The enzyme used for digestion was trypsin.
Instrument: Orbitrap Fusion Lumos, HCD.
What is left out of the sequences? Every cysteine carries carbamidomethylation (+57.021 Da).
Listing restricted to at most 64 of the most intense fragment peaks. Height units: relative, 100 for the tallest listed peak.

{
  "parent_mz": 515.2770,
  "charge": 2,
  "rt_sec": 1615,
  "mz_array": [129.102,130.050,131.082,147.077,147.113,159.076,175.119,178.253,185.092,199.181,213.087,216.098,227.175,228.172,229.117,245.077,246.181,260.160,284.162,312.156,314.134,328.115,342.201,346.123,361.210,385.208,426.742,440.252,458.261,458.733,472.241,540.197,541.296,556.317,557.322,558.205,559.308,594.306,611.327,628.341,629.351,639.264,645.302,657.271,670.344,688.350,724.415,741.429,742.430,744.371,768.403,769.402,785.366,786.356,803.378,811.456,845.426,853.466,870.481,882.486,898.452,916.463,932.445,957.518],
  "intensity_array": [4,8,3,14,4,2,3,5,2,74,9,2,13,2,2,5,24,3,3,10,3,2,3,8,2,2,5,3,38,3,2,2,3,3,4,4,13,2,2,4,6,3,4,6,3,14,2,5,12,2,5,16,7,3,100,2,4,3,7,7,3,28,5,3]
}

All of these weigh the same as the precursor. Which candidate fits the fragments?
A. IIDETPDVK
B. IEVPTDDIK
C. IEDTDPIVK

Candidate A, IIDETPDVK. Number of matched b and y ions: 11 for A, 5 for B and 4 for C.

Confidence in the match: secure
What each peak is:
* 129.102 = y1-H2O
* 147.113 = y1
* 185.092 = int. PD-CO
* 199.181 = a2
* 213.087 = int. PD
* 227.175 = b2
* 228.172 = y2-H2O
* 229.117 = int. ID
* 245.077 = int. DE
* 246.181 = y2
* 312.156 = int. PDV
* 314.134 = int. TPD
* 328.115 = int. DET-H2O
* 342.201 = b3
* 346.123 = int. DET
* 361.210 = y3
* 440.252 = y4-H2O
* 458.261 = y4
* 458.733 = y8++
* 541.296 = y5-H2O
* 559.308 = y5
* 670.344 = y6-H2O
* 688.350 = y6
* 785.366 = y7-H2O
* 786.356 = y7-NH3
* 803.378 = y7
* 898.452 = y8-H2O
* 916.463 = y8
Probable second peptide in the scan: ASQLRPDLQ/2 at m/z 514.28, with y1 147.077, b2 159.076, y2 260.160, y4 472.241, b5 556.317, y5 628.341, y6 741.429, b7 768.403